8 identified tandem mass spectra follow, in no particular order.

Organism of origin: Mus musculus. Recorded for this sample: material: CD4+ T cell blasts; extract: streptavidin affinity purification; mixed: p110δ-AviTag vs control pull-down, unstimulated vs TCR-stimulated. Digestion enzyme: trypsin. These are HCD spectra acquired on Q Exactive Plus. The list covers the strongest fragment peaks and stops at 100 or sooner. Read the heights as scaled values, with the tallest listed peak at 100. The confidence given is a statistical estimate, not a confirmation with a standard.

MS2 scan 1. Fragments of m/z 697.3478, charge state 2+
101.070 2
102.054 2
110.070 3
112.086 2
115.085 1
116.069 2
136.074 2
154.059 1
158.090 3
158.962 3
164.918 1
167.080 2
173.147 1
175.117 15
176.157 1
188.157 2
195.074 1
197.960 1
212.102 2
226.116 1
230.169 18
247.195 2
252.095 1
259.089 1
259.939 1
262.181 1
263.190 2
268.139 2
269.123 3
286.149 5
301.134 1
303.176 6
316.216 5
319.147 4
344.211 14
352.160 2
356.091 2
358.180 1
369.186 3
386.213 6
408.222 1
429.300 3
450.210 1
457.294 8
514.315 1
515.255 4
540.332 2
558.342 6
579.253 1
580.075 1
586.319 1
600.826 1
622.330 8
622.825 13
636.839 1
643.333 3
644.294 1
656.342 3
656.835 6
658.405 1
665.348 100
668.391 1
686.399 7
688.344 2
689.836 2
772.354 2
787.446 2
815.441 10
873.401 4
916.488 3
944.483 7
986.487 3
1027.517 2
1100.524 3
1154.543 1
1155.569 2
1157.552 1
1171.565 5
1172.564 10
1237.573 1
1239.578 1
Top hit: [TMT6plex]-NLTQEEM[Oxidation]QR
Conf.: almost certain, 99%
Monoisotopic mass: 1392.6870 Da
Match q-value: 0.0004
Interpreted peaks:
ion	m/z
immonium Q	101.070
immonium E	102.054
immonium R-NH3	112.086
y1-NH3+	158.090
y1+	175.117
intact tag	230.169
y2-NH3+	286.149
y2+	303.176
a1+	316.216
b1+	344.211
y3-CH4SO+	386.213
a2+	429.300
y3+	450.210
b2+	457.294
y4-CH4SO+	515.255
b3-H2O+	540.332
b3+	558.342
y4+	579.253
y5-CH4SO+	644.294
a4+	658.405
p-CH4SO++	665.348
b4-H2O+	668.391
b4+	686.399
p-H2O++	688.344
y6-CH4SO+	772.354
a5+	787.446
b5+	815.441
y7-CH4SO+	873.401
a6+	916.488
b6+	944.483
y8-CH4SO+	986.487
b7-CH4SO+	1027.517

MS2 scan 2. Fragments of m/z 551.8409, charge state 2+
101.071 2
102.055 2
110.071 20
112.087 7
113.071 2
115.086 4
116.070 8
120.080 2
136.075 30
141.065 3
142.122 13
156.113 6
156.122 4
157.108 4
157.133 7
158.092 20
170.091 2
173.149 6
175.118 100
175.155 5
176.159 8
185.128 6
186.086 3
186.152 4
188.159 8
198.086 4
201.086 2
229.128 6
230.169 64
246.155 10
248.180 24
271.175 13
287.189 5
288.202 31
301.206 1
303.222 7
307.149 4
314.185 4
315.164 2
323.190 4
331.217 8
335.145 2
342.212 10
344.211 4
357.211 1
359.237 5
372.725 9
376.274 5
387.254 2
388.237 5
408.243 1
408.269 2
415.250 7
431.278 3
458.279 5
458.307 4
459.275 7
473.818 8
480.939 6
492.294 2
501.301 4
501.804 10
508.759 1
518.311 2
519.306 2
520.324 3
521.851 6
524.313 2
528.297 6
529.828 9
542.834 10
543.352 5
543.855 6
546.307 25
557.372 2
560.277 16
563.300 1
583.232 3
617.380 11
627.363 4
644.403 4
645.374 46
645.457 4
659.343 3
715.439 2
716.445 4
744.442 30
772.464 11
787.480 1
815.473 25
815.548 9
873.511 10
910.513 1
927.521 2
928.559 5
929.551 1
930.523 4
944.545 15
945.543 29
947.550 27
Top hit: [TMT6plex]-TGASVVAIR
Conf.: almost certain, 99%
Monoisotopic mass: 1101.6709 Da
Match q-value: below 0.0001
Interpreted peaks:
ion	m/z
immonium R-NH3	112.087
y1-H2O+	157.108
AI-CO internal	157.133
y1-NH3+	158.092
y1+	175.118
AI internal	185.128
intact tag	230.169
y2-NH3+	271.175
y2+	288.202
a1+	303.222
GASV internal	315.164
b1+	331.217
y3-NH3+	342.212
ASVV internal	357.211
y3+	359.237
b2+	388.237
a3+	431.278
y4+	458.307
b3+	459.275
a4+	518.311
b4-H2O+	528.297
p-H2O++	542.834
b4+	546.307
y5+	557.372
a5+	617.380
b5-H2O+	627.363
y6+	644.403
b5+	645.374
y7+	715.439
a6+	716.445
b6+	744.442
y8+	772.464
a7+	787.480
b7+	815.473
b8+	928.559

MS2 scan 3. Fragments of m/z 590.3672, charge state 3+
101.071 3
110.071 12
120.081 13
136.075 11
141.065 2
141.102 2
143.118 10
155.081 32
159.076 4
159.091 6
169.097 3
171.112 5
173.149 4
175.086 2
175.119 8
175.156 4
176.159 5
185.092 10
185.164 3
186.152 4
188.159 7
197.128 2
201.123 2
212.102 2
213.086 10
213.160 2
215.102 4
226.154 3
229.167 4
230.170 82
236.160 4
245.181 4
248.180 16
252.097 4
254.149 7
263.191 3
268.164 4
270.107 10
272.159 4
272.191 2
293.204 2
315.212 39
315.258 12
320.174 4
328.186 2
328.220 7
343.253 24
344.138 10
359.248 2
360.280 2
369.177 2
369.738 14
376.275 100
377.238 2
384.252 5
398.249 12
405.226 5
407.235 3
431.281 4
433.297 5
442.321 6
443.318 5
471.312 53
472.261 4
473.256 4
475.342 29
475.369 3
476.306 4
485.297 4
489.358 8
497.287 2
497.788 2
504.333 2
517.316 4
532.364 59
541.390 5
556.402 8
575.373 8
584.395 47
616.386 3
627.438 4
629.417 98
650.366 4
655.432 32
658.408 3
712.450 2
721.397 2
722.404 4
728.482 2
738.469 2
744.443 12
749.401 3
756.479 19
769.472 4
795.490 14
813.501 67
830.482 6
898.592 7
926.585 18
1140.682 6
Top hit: [TMT6plex]-LQLATGLVDPGVK[TMT6plex]
Conf.: almost certain, 99%
Monoisotopic mass: 1768.0864 Da
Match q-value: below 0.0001
Interpreted peaks:
ion	m/z
immonium Q	101.071
TG-H2O internal	141.065
GL-CO internal	143.118
PG internal	155.081
TG internal	159.076
GL internal	171.112
DP-CO internal	185.092
LV-CO internal	185.164
DP internal	213.086
LV internal	213.160
VD internal	215.102
intact tag	230.170
PGV internal	254.149
DPG internal	270.107
TGL internal	272.159
y4++	315.212
a1+	315.258
LVD internal	328.186
b1+	343.253
y1-NH3+	359.248
VDPG internal	369.177
y1+	376.275
a2+	443.318
b2+	471.312
y2+	475.342
y3+	532.364
a3+	556.402
b3+	584.395
a4+	627.438
y4+	629.417
b4+	655.432
a5+	728.482
b5-H2O+	738.469
y5+	744.443
b5+	756.479
b6-H2O+	795.490
b6+	813.501
a7+	898.592
b7+	926.585
b9+	1140.682

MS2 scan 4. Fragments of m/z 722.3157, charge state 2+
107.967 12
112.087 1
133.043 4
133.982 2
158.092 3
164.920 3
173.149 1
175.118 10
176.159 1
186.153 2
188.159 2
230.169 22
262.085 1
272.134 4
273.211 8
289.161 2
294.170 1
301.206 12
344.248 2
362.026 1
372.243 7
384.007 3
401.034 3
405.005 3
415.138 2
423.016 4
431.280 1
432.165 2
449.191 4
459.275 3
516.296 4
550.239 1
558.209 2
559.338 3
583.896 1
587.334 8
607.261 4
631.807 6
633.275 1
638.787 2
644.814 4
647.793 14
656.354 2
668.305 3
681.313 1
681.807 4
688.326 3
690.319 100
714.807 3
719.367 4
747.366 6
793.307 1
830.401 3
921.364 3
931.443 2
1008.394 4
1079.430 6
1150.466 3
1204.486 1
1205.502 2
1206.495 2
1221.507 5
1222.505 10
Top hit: [TMT6plex]-AASGAC[Carbamidomethyl]M[Oxidation]TC[Carbamidomethyl]NR
Conf.: almost certain, 99%
Monoisotopic mass: 1442.6267 Da
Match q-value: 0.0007
Interpreted peaks:
ion	m/z
immonium R-NH3	112.087
immonium C(cam)	133.043
y1-NH3+	158.092
y1+	175.118
intact tag	230.169
y2-NH3+	272.134
a1+	273.211
y2+	289.161
b1+	301.206
a2+	344.248
b2+	372.243
a3+	431.280
y3-NH3+	432.165
y3+	449.191
b3+	459.275
b4+	516.296
y4+	550.239
a5+	559.338
b5+	587.334
y5-CH4SO+	633.275
p-CH4SO++	690.319
a6+	719.367
b6+	747.366
y6-CH4SO+	793.307
b7-CH4SO+	830.401
y8-CH4SO+	921.364
b8-CH4SO+	931.443
y9-CH4SO+	1008.394
y10-CH4SO+	1079.430

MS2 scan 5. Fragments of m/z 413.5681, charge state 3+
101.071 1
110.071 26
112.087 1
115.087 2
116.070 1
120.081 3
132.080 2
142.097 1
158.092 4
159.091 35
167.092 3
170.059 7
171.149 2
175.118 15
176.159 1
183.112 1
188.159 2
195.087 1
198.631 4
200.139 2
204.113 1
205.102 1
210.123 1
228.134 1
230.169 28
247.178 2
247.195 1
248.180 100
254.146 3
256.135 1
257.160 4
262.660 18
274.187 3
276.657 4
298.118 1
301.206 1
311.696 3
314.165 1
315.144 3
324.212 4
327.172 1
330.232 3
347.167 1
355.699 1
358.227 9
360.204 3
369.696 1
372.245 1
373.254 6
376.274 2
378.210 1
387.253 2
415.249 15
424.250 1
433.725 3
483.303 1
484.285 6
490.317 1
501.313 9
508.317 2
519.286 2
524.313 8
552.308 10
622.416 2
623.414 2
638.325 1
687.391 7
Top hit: [TMT6plex]-QGHWQVVR
Conf.: almost certain, 99%
Monoisotopic mass: 1237.6883 Da
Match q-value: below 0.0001
Interpreted peaks:
ion	m/z
immonium Q	101.071
immonium H	110.071
immonium R-NH3	112.087
y1-NH3+	158.092
immonium W	159.091
GH-CO internal	167.092
y1+	175.118
GH internal	195.087
QV-CO internal	200.139
QV internal	228.134
intact tag	230.169
y2-NH3+	257.160
y2+	274.187
b3++	276.657
WQ internal	315.144
a1+	330.232
b1+	358.227
b4++	369.696
y3+	373.254
a2+	387.253
b2+	415.249
b5++	433.725
y4-H2O+	483.303
y4-NH3+	484.285
y4+	501.313
a3+	524.313
b3+	552.308
y5+	687.391

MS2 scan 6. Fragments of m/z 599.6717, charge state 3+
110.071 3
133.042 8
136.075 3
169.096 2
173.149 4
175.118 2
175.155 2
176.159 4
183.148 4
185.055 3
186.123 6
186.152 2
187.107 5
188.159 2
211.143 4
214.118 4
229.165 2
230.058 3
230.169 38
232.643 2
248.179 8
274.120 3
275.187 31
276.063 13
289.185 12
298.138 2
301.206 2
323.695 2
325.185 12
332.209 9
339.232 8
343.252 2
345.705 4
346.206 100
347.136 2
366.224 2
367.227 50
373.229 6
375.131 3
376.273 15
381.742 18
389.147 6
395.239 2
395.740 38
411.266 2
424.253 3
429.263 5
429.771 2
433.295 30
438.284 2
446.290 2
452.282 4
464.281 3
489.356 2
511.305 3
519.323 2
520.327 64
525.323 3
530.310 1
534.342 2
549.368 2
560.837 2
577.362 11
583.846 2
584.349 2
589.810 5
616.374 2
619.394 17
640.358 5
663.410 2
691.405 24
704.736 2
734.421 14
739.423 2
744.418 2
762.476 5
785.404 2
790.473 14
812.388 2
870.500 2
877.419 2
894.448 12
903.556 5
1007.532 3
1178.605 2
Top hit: [TMT6plex]-HPLNVLC[Carbamidomethyl]DVSGK[TMT6plex]
Conf.: almost certain, 99%
Monoisotopic mass: 1796.0020 Da
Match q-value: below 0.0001
Interpreted peaks:
ion	m/z
immonium H	110.071
immonium C(cam)	133.042
VS-H2O internal	169.096
PL-CO internal	183.148
NV-CO internal	186.123
VS internal	187.107
PL internal	211.143
NV internal	214.118
intact tag	230.169
b2++	232.643
LC[Carbamidomethyl] internal	274.120
C[Carbamidomethyl]D internal	276.063
b3++	289.185
PLN internal	325.185
a1+	339.232
b4++	346.206
b1+	367.227
C[Carbamidomethyl]DV internal	375.131
y1+	376.273
LC[Carbamidomethyl]D internal	389.147
b5++	395.740
PLNV internal	424.253
y2+	433.295
b6++	452.282
b2+	464.281
y3+	520.327
a3+	549.368
b3+	577.362
b8++	589.810
y4+	619.394
a4+	663.410
b4+	691.405
y5+	734.421
a5+	762.476
b5+	790.473
y6-NH3+	877.419
y6+	894.448
b6+	903.556
y7+	1007.532
b8+	1178.605

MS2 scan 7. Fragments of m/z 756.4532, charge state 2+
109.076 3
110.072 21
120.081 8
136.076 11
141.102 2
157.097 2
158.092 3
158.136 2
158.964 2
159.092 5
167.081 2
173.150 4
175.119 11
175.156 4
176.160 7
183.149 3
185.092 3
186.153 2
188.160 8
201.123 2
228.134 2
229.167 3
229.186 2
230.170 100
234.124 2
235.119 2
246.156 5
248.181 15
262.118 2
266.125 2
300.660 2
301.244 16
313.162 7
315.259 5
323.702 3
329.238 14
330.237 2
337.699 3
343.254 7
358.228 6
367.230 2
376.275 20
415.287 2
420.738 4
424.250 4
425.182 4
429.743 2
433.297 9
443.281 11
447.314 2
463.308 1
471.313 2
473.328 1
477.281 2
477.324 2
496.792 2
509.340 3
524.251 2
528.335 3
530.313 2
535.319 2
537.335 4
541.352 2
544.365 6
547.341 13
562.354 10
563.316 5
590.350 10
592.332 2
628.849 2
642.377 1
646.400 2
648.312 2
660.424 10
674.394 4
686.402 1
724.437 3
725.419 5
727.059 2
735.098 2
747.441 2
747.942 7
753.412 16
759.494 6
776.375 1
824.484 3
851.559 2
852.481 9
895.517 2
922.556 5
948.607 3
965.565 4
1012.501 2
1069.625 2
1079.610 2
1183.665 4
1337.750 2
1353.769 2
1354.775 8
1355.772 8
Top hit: [TMT6plex]-VNFYVINGK[TMT6plex]
Conf.: almost certain, 99%
Monoisotopic mass: 1510.8913 Da
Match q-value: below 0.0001
Interpreted peaks:
ion	m/z
immonium F	120.081
immonium Y	136.076
intact tag	230.170
a1+	301.244
b1+	329.238
y1+	376.275
a2+	415.287
NFY internal	425.182
y2+	433.297
b2+	443.281
NFYV internal	524.251
y3-NH3+	530.313
y7++	535.319
y3+	547.341
a3+	562.354
b3+	590.350
y8++	592.332
y4+	660.424
a4+	725.419
p-H2O++	747.441
p-NH3++	747.942
b4+	753.412
y5+	759.494
a5+	824.484
b5+	852.481
y6+	922.556
b6+	965.565
y7+	1069.625
b7+	1079.610
y8+	1183.665

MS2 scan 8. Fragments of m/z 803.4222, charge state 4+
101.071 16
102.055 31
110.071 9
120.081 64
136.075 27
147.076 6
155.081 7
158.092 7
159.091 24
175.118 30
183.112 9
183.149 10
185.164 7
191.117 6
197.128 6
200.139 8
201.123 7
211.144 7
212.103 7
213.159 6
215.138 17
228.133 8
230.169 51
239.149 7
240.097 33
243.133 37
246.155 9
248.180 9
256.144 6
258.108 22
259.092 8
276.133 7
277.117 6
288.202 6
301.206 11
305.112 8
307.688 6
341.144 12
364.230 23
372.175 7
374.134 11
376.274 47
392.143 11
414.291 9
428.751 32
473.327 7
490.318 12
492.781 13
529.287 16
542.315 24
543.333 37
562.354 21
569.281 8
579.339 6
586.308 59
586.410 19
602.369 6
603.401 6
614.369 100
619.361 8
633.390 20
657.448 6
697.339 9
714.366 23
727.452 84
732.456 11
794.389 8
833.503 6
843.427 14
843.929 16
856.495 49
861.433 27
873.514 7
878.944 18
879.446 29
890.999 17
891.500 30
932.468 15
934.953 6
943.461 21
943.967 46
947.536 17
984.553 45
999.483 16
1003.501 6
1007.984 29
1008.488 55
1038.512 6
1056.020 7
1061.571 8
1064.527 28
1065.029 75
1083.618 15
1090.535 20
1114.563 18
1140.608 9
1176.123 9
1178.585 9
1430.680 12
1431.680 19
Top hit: [TMT6plex]-ALEALEQVLEEAVRPGADSAAFQGPWAR
Conf.: almost certain, 99%
Monoisotopic mass: 3209.6672 Da
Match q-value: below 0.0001
Interpreted peaks:
ion	m/z
immonium Q	101.071
immonium E	102.055
immonium F	120.081
PG internal	155.081
y1-NH3+	158.092
immonium W	159.091
y1+	175.118
VL-CO internal	185.164
QV-CO internal	200.139
VL internal	213.159
LE-CO internal	215.138
QV internal	228.133
intact tag	230.169
EQ-H2O internal	240.097
LE internal	243.133
y2+	246.155
EQ internal	258.108
EE internal	259.092
FQ internal	276.133
b1+	301.206
PGAD internal	341.144
LEE internal	372.175
b2+	414.291
y4+	529.287
b3+	543.333
y5-NH3+	569.281
y5+	586.308
b4+	614.369
y6-NH3+	697.339
y6+	714.366
b5+	727.452
y16++	843.427
y16++ 13C	843.929
b6+	856.495
y7+	861.433
y17++	878.944
y17++ 13C	879.446
b14++	890.999
b14++ 13C	891.500
y8+	932.468
y18-NH3++	934.953
y18++	943.461
y18++ 13C	943.967
b7+	984.553
y9+	1003.501
y19++	1007.984
y19++ 13C	1008.488
y20-NH3++	1056.020
y20++	1064.527
b8+	1083.618
y10+	1090.535
y14+	1430.680
y14+ 13C	1431.680